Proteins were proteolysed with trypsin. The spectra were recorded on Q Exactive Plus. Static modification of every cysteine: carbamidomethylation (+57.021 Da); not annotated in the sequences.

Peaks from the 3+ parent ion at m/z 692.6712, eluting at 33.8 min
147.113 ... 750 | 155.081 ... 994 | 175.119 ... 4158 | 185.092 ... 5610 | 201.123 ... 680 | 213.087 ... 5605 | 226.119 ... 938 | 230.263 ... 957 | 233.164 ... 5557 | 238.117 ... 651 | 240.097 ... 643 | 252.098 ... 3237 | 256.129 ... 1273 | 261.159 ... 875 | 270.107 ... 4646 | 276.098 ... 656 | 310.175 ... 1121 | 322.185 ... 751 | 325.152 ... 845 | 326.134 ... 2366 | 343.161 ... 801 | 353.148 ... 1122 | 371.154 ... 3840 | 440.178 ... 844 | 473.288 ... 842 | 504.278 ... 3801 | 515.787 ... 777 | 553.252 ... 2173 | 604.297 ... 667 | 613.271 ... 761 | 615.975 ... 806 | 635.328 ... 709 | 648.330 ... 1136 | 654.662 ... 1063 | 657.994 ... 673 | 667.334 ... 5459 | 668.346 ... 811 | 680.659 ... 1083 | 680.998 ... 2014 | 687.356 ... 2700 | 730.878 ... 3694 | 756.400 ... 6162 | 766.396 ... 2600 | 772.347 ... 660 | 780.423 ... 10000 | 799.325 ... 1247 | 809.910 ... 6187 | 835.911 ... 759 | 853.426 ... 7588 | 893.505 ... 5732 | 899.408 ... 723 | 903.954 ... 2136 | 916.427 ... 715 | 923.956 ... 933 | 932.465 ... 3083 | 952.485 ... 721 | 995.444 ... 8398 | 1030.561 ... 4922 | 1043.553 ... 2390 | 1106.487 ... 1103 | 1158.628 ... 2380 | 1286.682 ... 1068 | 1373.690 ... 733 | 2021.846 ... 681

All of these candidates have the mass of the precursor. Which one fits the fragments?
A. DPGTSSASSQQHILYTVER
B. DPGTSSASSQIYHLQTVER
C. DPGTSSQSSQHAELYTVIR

Result: A, DPGTSSASSQQHILYTVER. b and y ion matches: 19 for A, 14 for B and 10 for C.

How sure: 99%
Assignments:
155.081  internal-PG
175.119  y1
185.092  a2
201.123  internal-TV
213.087  b2
238.117  internal-PGT-H2O
252.098  b3-H2O
256.129  internal-PGT
270.107  b3
343.161  a4
353.148  b4-H2O
371.154  b4
440.178  b5-H2O
504.278  y4
515.787  y8++
635.328  y10-NH3++
667.334  y5
687.356  y11++
730.878  y12++
766.396  y13++
780.423  y6
809.910  y14++
853.426  y15++
893.505  y7
903.954  y16++
923.956  y17-NH3++
932.465  y17++
1030.561  y8
1158.628  y9
1286.682  y10